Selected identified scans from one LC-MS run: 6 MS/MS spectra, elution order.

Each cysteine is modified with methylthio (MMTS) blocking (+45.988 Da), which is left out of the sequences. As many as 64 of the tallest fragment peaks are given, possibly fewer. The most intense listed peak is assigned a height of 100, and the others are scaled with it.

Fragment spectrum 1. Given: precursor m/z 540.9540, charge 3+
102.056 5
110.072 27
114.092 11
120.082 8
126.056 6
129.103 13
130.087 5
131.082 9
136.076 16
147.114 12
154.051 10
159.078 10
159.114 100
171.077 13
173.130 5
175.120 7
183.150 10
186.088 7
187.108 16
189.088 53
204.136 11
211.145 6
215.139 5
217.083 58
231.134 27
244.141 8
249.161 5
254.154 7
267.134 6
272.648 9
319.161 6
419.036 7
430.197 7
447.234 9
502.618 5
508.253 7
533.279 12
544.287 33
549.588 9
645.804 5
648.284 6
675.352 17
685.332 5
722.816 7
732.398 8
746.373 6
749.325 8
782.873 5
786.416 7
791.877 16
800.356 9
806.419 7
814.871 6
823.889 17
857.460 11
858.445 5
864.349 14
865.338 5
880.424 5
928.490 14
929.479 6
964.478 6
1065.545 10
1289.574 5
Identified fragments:
544.287  y5
110.072  imm H
675.352  y13++
928.490  y9
533.279  y10++
857.460  y8
159.078  b2
1065.545  y10
272.648  y5++
447.234  y4
131.082  a2
786.416  y7
254.154  b3-H2O
175.120  y1
102.056  imm E
Top hit: ASIGQVHAAELPSGQR
Confidence: confident
Alternatives: n/a
PTMs: none
Chemical formula: C68H113N23O23
Precursor error: +1.4 ppm
Intensity explained: 24%
Cleavage: one end was not made by the enzyme
Order taken from the database: A1-S2, G4-V6, E10-L11, S13-Q15

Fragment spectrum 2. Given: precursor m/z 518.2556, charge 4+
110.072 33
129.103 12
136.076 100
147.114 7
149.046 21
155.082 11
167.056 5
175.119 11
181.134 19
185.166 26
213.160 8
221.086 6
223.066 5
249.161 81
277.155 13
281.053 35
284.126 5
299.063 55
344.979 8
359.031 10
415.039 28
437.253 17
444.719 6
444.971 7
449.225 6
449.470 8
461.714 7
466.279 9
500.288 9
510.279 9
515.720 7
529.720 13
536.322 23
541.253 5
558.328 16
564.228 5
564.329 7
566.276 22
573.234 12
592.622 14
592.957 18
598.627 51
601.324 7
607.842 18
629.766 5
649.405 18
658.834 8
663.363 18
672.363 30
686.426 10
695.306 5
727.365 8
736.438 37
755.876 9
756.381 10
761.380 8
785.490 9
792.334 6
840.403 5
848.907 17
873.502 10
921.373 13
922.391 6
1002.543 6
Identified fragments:
136.076  imm Y
249.161  a2
598.627  y16+++
736.438  y6
110.072  imm H
185.166  int. IV-CO
536.322  y4
566.276  y15+++
649.405  y5
437.253  y3
848.907  y15++
277.155  b2
175.119  y1
155.082  int. PG
873.502  y7
756.381  y13++ iso1
755.876  y13++
658.834  y11++
727.365  y12++
213.160  int. IV
461.714  b9-H2O++
601.324  y10++
1002.543  y8
840.403  y15-NH3++
284.126  int. PGE
Top hit: YIPGEGHDAQEHSIVYVR
Confidence: confident
Alternatives: n/a
PTMs: none
Chemical formula: C92H136N26O29
Precursor error: -1.6 ppm
Intensity explained: 52%
Cleavage: one end was not made by the enzyme
Order taken from the database: Y1-I2, G4-E5, A9-Q10, Y16-V17

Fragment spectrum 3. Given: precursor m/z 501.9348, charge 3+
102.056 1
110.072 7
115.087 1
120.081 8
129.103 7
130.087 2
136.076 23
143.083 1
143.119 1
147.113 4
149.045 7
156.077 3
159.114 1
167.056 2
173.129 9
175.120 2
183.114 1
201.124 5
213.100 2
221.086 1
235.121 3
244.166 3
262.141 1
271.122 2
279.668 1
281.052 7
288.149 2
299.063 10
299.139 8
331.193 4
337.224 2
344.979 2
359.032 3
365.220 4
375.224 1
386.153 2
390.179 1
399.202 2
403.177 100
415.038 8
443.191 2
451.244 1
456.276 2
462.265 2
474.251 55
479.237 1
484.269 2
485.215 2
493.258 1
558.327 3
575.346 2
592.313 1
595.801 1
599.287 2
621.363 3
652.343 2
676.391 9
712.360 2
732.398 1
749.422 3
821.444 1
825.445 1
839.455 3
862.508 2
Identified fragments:
173.129  a2
110.072  imm H
201.124  b2
156.077  y1
213.100  y2
712.360  y7
652.343  y12++
443.191  y4
599.287  y6
183.114  b2-H2O
102.056  imm E
825.445  y8
595.801  y11++
Top hit: SLINNHIIGVTEGH
Confidence: fairly confident
Alternatives: n/a
PTMs: none
Chemical formula: C65H106N20O21
Precursor error: -1.0 ppm
Intensity explained: 11%
Cleavage: one end was not made by the enzyme
Order taken from the database: S1-L2, N4-H6, G9-V10, T11-E12

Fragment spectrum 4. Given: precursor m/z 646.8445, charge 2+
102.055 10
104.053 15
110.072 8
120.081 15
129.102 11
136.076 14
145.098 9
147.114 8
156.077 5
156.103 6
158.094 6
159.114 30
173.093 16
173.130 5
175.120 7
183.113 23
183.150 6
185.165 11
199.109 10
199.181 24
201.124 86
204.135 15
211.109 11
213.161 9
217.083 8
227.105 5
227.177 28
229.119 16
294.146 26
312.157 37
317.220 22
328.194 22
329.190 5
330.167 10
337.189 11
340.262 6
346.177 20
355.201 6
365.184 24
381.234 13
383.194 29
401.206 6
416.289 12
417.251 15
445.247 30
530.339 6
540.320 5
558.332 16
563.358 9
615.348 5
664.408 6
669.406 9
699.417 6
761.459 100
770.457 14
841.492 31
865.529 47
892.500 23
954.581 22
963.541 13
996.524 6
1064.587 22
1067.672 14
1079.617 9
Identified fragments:
761.459  y7
201.124  a2
312.157  b3-H2O
445.247  int. PTFV
383.194  b4-H2O
892.500  y8
317.220  y3
1064.587  y10
346.177  int. PTF
229.119  b2
173.093  int. TA
558.332  int. PTFVL
204.135  y2
104.053  imm M
120.081  imm F
417.251  int. FVLG
381.234  y7++
963.541  y9
416.289  y4
185.165  int. VL-CO
129.102  y1-H2O
211.109  b2-H2O
330.167  b3
102.055  a1
199.109  int. PT
213.161  int. VL
563.358  y5
145.098  int. TA-CO
147.114  y1
664.408  y6
401.206  b4
Top hit: EVTAMPTFVLGK
Confidence: fairly confident
Alternatives: n/a
PTMs: none
Chemical formula: C59H97N13O17S
Precursor error: -7.9 ppm
Intensity explained: 58%
Cleavage: one end was not made by the enzyme
Order taken from the database: E1-V2

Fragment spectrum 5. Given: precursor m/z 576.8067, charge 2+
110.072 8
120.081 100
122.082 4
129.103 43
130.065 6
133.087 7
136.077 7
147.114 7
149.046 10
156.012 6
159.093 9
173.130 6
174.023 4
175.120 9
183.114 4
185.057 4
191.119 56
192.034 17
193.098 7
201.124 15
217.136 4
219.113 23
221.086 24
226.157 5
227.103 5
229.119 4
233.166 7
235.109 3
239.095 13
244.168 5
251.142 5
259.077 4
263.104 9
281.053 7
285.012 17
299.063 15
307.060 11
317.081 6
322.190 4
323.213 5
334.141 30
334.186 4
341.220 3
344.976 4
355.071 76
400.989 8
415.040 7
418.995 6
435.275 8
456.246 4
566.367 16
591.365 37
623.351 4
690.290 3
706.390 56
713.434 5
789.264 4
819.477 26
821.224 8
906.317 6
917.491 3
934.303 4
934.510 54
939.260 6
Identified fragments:
120.081  imm F
706.390  y6
191.119  a2
934.510  y8
591.365  y5
334.141  b3
819.477  y7
219.113  b2
201.124  int. DI-CO
263.104  int. FD
175.120  y1
435.275  y3
322.190  y2
229.119  int. DI
235.109  int. FD-CO
Top hit: AFDIDGVLFR
Confidence: confident
Alternatives: n/a
PTMs: none
Chemical formula: C54H81N13O15
Precursor error: +1.2 ppm
Intensity explained: 49%
Cleavage: one end was not made by the enzyme
Order taken from the database: A1-F2, G6-V7

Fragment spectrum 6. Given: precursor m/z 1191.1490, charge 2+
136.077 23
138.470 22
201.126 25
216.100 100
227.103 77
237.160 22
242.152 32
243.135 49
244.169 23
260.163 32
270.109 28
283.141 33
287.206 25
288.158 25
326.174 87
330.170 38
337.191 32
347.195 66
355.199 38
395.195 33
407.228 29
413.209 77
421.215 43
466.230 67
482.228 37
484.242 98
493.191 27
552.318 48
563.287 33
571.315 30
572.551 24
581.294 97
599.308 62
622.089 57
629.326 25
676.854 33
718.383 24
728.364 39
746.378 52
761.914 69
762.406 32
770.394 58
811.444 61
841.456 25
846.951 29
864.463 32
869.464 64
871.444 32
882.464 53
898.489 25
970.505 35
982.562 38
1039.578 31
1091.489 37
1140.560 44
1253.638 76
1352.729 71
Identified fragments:
484.242  b5
581.294  b6
1253.638  b12
1352.729  b13
466.230  b5-H2O
347.195  y3
882.464  b9
243.135  y2-NH3
1140.560  b11
330.170  y3-NH3
563.287  b6-H2O
242.152  y2-H2O
260.163  y2
864.463  b9-H2O
270.109  b3
288.158  int. SIS
Top hit: DGPITPSTIEELVLGVAAASISQL
Confidence: fairly confident
Alternatives: n/a
PTMs: none
Chemical formula: C105H177N25O37
Precursor error: +4.1 ppm
Intensity explained: 33%
Cleavage: one end was not made by the enzyme
Order taken from the database: D1-P3, I4-T5, S7-I9, L14-I21, Q23-L24

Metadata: Sample from Saccharomyces cerevisiae. Percoll-gradient purified mitochondria from YPGlyA-grown cells, guanidine lysis, acetone precipitation, tryptic digestion; Evosep One with Orbitrap Exploris 480, DDA positive mode; searches include phosphoadenosine (HKSTY) and phosphorylation variable modifications. Recorded for this sample: material: mitochondria; method: Orbitrap Exploris 480, DDA positive mode. The enzyme used for digestion was trypsin.